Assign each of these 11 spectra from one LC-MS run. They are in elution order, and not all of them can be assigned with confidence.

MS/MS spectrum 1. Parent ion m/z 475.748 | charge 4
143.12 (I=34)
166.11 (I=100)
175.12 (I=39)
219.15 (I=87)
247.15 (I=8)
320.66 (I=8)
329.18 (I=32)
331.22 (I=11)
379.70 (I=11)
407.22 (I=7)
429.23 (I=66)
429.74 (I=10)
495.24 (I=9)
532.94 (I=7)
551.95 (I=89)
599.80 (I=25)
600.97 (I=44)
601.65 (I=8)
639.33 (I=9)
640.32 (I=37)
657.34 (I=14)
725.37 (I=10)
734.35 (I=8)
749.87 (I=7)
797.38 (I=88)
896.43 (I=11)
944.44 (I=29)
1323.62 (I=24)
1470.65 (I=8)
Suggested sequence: VFGIERPEDVTPNDRR, very high, 99%
Calculated mass: 1898.9599 Da
Intensity explained: 71%
What each peak is:
166.11: y2++
175.12: y1
219.15: a2
247.15: b2
320.66: y5-NH3++
329.18: y5++
331.22: y2
379.70: y6++
429.23: y7++
495.24: y12+++
532.94: y13+++
551.95: y14+++
599.80: y10++
600.97: y15+++
639.33: y5-H2O
640.32: y5-NH3
657.34: y5

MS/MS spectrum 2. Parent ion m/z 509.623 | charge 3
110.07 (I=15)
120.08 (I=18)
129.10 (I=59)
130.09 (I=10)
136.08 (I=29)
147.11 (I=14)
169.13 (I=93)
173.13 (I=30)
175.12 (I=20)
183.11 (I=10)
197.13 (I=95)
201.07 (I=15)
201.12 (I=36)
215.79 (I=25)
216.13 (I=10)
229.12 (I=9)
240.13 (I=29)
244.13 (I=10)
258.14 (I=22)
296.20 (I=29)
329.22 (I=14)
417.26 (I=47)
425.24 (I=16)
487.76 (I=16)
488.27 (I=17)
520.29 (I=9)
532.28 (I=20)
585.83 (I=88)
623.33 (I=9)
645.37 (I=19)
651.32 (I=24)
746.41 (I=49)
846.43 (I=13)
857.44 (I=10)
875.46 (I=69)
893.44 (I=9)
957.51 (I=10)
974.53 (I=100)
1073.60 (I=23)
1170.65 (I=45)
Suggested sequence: ISGVPVVETLDNRK, very high, 99%
Calculated mass: 1525.8464 Da
Intensity explained: 81%
What each peak is:
129.10: y1-H2O
130.09: y1-NH3
147.11: y1
169.13: int. VP-CO
173.13: a2
183.11: b2-H2O
197.13: int. VP
201.12: b2
229.12: int. VE
240.13: b3-H2O
244.13: int. SGV
258.14: b3
296.20: int. VPV
417.26: y3
425.24: int. PVVE
487.76: y8++
488.27: y8++ isotope
532.28: y4
585.83: y10++
645.37: y5
746.41: y6
857.44: y7-H2O
875.46: y7
974.53: y8
1073.60: y9
1170.65: y10

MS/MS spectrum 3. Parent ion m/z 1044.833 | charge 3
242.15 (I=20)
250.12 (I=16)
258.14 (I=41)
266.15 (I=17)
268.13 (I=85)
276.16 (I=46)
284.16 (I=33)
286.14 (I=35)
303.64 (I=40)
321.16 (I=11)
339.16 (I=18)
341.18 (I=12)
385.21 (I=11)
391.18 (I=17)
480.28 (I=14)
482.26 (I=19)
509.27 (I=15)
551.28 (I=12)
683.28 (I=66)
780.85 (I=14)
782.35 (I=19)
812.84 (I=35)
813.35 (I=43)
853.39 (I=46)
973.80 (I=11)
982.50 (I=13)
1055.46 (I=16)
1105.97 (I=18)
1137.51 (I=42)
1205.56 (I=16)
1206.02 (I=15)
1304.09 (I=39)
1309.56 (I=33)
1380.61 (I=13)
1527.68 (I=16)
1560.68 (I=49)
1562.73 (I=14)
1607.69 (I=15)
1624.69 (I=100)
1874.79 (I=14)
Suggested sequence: VAAPSTPVSITGLNEAPM[+15.9949]AGDHFAVYEDEK, high, 90%
Calculated mass: 3131.4757 Da
Intensity explained: 71%
What each peak is:
242.15: b3
258.14: y2-H2O
266.15: int. PVS-H2O
268.13: int. PST-H2O
276.16: y2
284.16: int. PVS
286.14: int. PST
385.21: int. STPV
391.18: y3
482.26: int. PSTPV
509.27: b6-H2O
683.28: y5
780.85: y14-CH4SO++
782.35: y6
812.84: y14++
813.35: y14++ isotope
853.39: y7
1137.51: y9
1205.56: y22++
1309.56: y11
1380.61: y12
1607.69: y14-NH3
1624.69: y14

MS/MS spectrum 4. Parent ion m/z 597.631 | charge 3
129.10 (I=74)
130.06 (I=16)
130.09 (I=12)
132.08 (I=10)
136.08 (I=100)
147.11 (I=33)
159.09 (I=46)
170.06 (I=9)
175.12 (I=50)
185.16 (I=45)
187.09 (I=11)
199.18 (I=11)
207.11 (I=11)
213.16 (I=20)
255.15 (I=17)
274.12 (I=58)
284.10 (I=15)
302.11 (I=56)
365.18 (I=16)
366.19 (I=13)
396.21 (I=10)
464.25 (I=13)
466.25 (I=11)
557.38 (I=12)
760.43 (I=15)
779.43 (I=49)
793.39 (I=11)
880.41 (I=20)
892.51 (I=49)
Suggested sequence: VLITYYASSDDVVSMK, high, 90%
Calculated mass: 1789.8808 Da
Intensity explained: 41%
What each peak is:
129.10: y1-H2O
130.09: y1-NH3
136.08: immonium Y
147.11: y1
185.16: a2
213.16: b2
365.18: y3
464.25: y4
880.41: y8

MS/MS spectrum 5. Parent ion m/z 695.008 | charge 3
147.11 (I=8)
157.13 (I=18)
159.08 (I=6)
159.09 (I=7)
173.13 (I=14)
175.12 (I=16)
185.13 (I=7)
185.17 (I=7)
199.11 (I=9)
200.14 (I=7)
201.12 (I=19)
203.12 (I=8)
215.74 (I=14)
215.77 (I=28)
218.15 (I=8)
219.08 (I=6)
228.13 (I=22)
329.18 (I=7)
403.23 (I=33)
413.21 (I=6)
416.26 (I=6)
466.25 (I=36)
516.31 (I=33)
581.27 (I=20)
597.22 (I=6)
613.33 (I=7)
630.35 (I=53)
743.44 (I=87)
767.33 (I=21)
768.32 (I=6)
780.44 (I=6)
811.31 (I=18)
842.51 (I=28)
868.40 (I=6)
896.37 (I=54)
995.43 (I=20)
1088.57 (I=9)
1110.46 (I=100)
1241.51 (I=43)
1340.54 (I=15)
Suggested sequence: DAISHGADEVDMVINIGQAK, very high, 99%
Calculated mass: 2082.0052 Da
Intensity explained: 75%
What each peak is:
147.11: y1
157.13: int. AI-CO
159.08: a2
185.13: int. AI
200.14: y2-H2O
201.12: y2-NH3
218.15: y2
228.13: int. IN
329.18: y3-NH3
403.23: y4
413.21: int. NIGQ
516.31: y5
581.27: b6
613.33: y6-NH3
630.35: y6
743.44: y7
767.33: b8
842.51: y8
896.37: b9
995.43: b10
1088.57: y10
1110.46: b11
1241.51: b12

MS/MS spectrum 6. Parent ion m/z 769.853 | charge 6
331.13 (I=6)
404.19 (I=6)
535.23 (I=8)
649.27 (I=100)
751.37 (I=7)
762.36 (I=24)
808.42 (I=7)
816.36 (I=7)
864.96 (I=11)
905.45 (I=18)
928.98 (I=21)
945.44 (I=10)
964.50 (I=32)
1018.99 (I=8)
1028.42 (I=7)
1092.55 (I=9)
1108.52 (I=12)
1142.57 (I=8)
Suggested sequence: GIHKNDKAANDHLSILEAWSYDDTPYLHDDGDNMINMDNR, low, 55%; alternatively GIHKNDKAANDHLSILEAWSYNDTPYLHDDGDNMINMDNR picked at isotope +1, very low, 5%; alternatively something unlisted, low, 40%
What each peak is, assuming the first:
404.19: y3
535.23: y4
649.27: y5
751.37: b14++
762.36: y6
928.98: b17++
964.50: b18++
1092.55: b20-NH3++

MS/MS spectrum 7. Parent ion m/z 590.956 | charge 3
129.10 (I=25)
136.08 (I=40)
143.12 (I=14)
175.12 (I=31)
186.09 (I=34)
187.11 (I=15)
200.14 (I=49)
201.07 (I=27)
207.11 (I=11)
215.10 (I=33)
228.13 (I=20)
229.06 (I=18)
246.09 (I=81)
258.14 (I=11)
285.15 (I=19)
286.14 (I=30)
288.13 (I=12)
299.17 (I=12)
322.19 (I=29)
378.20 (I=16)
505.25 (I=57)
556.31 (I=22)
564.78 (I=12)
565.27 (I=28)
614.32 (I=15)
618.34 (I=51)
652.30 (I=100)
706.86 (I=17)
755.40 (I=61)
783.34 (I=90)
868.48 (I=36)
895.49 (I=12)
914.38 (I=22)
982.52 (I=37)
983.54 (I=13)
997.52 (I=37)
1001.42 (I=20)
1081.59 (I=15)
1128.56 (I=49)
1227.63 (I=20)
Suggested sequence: NIKEAITSMMSNEFR, very high, 99%
Calculated mass: 1769.8440 Da
Intensity explained: 33%
What each peak is:
175.12: y1
200.14: a2
228.13: b2
322.19: y2
556.31: b5
565.27: y4
652.30: y5
783.34: y6
914.38: y7
1001.42: y8
Another precursor seems to contribute: MNIGQVMELHLGMAAR [z=3] - b2 246.09, y5 505.25, y6 618.34, y7 755.40, y8 868.48, y9 997.52, y10 1128.56, y11 1227.63

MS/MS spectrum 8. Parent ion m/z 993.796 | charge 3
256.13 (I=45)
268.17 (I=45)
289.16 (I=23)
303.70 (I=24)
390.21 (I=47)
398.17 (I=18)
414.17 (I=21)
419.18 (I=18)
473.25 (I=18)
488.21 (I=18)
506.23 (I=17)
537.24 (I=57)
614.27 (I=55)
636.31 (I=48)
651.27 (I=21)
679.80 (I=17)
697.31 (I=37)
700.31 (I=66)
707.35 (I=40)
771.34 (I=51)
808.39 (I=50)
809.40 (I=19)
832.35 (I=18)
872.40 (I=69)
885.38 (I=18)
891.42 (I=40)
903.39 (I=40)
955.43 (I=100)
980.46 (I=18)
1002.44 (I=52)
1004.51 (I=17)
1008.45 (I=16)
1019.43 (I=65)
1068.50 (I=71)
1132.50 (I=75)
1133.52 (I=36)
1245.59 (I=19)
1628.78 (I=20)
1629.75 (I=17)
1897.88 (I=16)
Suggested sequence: TATYSYYAVPVAGSSDTLLM[+15.9949]TAYM[+15.9949]TNR, high, 90%
Calculated mass: 2978.3678 Da
Intensity explained: 68%
What each peak is:
256.13: b3-H2O
268.17: int. AVP
289.16: y2
390.21: y3
414.17: int. YSY
419.18: b4-H2O
473.25: y4-CH4SO
506.23: b5-H2O
537.24: y4
636.31: y5-CH4SO
700.31: y5
707.35: y6-CH4SO
771.34: y6
808.39: y7-CH4SO
832.35: b7-H2O
872.40: y7
903.39: b8-H2O
955.43: y8-CH4SO
980.46: y18++
1002.44: b9-H2O
1019.43: y8
1132.50: y9
1245.59: y10

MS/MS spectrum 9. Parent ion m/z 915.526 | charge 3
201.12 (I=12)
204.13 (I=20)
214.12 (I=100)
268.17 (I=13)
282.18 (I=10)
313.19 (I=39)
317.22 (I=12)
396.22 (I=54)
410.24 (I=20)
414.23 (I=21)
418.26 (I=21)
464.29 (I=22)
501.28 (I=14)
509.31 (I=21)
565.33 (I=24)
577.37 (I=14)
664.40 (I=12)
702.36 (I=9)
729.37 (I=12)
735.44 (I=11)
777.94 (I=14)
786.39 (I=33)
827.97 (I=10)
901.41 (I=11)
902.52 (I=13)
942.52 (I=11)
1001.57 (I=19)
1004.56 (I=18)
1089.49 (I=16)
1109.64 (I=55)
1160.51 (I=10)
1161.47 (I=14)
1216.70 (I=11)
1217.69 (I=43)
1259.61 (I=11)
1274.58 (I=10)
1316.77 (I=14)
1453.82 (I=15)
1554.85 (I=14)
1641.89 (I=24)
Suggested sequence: NVVTLPLGPVISTHVGPNTLAVFTIGK, very high, 99%
Calculated mass: 2743.5636 Da
Intensity explained: 73%
What each peak is:
201.12: y4-NH3++
204.13: y2
214.12: b2
268.17: int. PLG
313.19: b3
317.22: y3
396.22: b4-H2O
414.23: b4
418.26: y4
464.29: int. PLGPV
509.31: b5-H2O
565.33: y5
577.37: int. PLGPVI
664.40: y6
735.44: y7
777.94: y15++
1004.56: y20++
1109.64: y22++
1216.70: y24++
1217.69: y12
1316.77: y13
1453.82: y14
1554.85: y15
1641.89: y16

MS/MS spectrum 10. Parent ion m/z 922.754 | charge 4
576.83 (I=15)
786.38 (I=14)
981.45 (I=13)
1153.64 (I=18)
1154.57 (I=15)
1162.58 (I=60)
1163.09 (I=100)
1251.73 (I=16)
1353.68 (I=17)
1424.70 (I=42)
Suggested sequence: DKPITKGDIIAVLPFGNSVAQVAATGQNIKDMFTK, low, 60%; alternatively something unlisted, low, 40%
What each peak is:
576.83: b11++
1162.58: y22++
1163.09: y22++ isotope
1251.73: b12
1353.68: y12
1424.70: y13

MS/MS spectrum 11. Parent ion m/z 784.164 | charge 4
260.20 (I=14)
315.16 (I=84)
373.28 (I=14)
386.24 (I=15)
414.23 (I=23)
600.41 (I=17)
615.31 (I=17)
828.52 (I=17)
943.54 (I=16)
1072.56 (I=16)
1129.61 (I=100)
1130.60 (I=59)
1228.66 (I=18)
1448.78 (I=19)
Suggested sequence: SLNVPFAIADATALTEAGYVGEDVENILLK, high, 90%
Calculated mass: 3132.6231 Da
Intensity explained: 83%
What each peak is:
260.20: y2
315.16: b3
373.28: y3
386.24: a4
414.23: b4
600.41: y5
615.31: int. PFAIAD
828.52: y7
943.54: y8
1129.61: y10
1228.66: y11
1448.78: y13

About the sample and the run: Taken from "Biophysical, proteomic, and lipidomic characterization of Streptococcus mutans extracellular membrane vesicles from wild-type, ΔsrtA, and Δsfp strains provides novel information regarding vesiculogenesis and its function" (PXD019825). Source organism: Streptococcus mutans serotype C. Streptococcus mutans wild type and deletion mutants of sortase A and the 4'-phosphopantetheinyl transferase Sfp were compared. These runs are the proteomes of cytoplasmic membrane preparations from each strain. The design tests how the gene deletions change the membrane proteome. Recorded for this sample: material: cytoplasmic membrane; medium: Terleckyj defined medium; genotype: srtA deletion. The proteins were cleaved with trypsin. The peptides were measured on Q Exactive HF.